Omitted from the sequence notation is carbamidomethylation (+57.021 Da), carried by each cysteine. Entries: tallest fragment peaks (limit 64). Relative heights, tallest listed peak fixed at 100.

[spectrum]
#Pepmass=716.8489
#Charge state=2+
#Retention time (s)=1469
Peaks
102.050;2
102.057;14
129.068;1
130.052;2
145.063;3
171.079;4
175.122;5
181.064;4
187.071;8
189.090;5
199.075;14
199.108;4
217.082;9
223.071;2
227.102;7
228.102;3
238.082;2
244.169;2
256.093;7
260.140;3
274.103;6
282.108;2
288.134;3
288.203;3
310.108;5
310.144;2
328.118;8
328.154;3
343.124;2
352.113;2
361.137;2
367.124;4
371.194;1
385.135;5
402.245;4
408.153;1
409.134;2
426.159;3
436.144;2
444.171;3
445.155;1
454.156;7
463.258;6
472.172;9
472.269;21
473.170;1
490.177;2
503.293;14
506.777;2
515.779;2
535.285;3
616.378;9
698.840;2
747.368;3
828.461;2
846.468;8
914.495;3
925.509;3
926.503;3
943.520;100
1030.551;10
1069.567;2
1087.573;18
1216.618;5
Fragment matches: y1 = 175.122, int EG = 187.071, int PE-CO = 199.108, b2 = 217.082, int PE = 227.102, int SEG-H2O = 256.093, int SEG = 274.103, y2 = 288.203, b3-H2O = 328.118, int SEGS = 361.137, b4-H2O = 385.135, y3 = 402.245, y8-H2O^2 = 463.258, b5-H2O = 472.172, y8^2 = 472.269, b5 = 490.177, y4 = 503.293, y9-H2O^2 = 506.777, y9^2 = 515.779, y10-H2O^2 = 535.285, y5 = 616.378, y7-H2O = 828.461, y7 = 846.468, y8-H2O = 925.509, y8 = 943.520, y9 = 1030.551, y10-H2O = 1069.567, y10 = 1087.573, y11 = 1216.618
Proposed sequence: ESEGSPETLTNLR
Estimated probability: 99%
Runners-up: none found
Mods: none | Formula: C58H97N17O25 | Calculated mass: 1431.6842 Da | Share of listed intensity explained: 71% | From protein: Very-long-chain (3R)-3-hydroxyacyl-CoA dehydratase 3 (HACD3, Q9P035) | Organism: Homo sapiens | Stretches of unproven order: E1-S2, E7-T8

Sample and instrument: The analysed material came from Homo sapiens. Conditions of this sample: run type: fraction series; strain: Hep3B; material: cells; health: hepatocellular carcinoma; method: Q Exactive, data-dependent LC-MS/MS; fraction: fraction 19. The spectra were recorded with HCD fragmentation.